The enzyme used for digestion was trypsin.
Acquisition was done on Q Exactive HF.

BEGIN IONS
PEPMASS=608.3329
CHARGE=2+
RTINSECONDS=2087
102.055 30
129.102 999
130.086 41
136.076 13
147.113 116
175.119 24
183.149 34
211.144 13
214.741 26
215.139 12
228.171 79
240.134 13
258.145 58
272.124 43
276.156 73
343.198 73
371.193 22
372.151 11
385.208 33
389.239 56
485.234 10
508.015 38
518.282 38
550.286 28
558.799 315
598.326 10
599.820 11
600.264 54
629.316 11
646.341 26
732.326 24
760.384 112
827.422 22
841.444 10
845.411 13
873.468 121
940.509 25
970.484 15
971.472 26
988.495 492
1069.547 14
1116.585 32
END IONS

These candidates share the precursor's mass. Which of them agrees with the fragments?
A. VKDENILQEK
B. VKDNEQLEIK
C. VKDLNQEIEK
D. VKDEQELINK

(C)

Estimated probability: 99%
Identified fragments: 147.113 -> y1 +K, 276.156 -> y2 +E, 389.239 -> y3 +I, 518.282 -> y4 +E, 646.341 -> y5 +Q, 760.384 -> y6 +N, 873.468 -> y7 +L, 988.495 -> y8 +D, 1116.585 -> y9 +K, 558.799 -> y9(2+), 228.171 -> b2 +VK, 343.198 -> b3 +D, 827.422 -> b7, 940.509 -> b8 +I, 1069.547 -> b9 +E, 129.102 -> y1-18, 130.086 -> y1-17, 258.145 -> y2-18, 629.316 -> y5-17, 970.484 -> y8-18, 971.472 -> y8-17, 550.286 -> y9-17(2+), 211.144 -> b2-17, 599.820 -> precursor-17(2+), 371.193 -> int QEI, 372.151 -> int NQE, 485.234 -> int LNQE, 102.055 -> E immonium